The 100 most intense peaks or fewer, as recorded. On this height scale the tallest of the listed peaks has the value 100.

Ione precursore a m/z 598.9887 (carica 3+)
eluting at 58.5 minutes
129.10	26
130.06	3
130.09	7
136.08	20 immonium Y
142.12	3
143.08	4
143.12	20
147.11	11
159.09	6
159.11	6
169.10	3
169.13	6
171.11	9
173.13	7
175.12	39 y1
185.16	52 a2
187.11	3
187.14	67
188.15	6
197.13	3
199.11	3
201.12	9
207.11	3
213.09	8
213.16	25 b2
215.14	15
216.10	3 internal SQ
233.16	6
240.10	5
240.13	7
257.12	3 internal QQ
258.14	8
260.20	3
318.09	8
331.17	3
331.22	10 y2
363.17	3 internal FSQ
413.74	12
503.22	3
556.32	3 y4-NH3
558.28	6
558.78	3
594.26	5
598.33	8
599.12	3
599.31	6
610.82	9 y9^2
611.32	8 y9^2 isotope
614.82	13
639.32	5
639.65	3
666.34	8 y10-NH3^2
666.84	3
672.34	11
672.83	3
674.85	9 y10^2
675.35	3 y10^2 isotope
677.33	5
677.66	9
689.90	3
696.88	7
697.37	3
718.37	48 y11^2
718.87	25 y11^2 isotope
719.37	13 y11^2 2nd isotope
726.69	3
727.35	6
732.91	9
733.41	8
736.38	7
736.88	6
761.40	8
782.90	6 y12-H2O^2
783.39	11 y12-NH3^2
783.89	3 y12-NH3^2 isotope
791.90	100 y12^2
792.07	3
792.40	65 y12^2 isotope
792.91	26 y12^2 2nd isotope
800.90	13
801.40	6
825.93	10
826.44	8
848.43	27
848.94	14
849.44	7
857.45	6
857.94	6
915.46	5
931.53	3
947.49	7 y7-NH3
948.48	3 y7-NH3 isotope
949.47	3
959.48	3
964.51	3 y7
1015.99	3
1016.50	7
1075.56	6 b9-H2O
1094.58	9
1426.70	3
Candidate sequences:
- VLFSQQQVYELERR - very high
Calculated monoisotopic mass: 1793.9424 Da | Backbone bonds with an ion: 7 of 13

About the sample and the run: Taxon: Dreissena polymorpha. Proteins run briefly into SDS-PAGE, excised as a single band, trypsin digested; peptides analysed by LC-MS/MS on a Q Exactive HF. Peptides were generated by digestion with trypsin.